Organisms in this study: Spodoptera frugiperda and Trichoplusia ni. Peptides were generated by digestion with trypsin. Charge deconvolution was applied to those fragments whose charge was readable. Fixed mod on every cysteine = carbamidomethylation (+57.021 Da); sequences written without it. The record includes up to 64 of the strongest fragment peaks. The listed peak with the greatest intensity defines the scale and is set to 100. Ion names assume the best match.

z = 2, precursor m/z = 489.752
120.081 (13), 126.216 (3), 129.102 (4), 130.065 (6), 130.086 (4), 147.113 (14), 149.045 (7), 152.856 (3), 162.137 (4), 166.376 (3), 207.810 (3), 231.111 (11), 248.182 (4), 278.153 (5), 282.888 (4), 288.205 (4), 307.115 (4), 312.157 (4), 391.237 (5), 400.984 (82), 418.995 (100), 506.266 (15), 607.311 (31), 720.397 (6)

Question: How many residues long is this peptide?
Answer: Number of residues: 8.

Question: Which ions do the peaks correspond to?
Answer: 147.11 -> y1 +K, 278.15 -> y2 +M, 391.24 -> y3 +L, 506.27 -> y4 +D, 607.31 -> y5 +T, 720.40 -> y6 +L, 129.10 -> y1-H2O, 130.09 -> y1-NH3, 231.11 -> a2, 120.08 -> imm(F)

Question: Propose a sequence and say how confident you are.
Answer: (pyro)-QFLTDLMK
Estimated confidence: 99%

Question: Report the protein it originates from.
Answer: SFRICE_002514 (SFRICE_002514, A0A2H1VZX9, Spodoptera frugiperda), residues 280 to 287; the same sequence is also encoded elsewhere (other genes: 2).